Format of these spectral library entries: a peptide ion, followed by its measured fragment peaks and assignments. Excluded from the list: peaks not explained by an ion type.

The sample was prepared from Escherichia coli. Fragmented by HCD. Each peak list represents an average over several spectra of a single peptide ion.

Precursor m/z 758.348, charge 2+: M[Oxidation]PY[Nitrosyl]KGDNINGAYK
726.3467|1000 = precursor-CH4SO++,951.4509|647 = y9,438.2340|567 = y4
136.0760|561 = imm Y,181.0976|446 = b2-CH4SO,310.1754|419 = y2
147.1128|410 = y1,129.1024|399 = y1-H2O,684.8311|338 = y12++
245.0951|287 = b2,552.2744|199 = y5,130.0867|194 = y1-NH3
779.4028|143 = y7,381.2130|137 = y3,636.3054|127 = y11++
Conf.: secure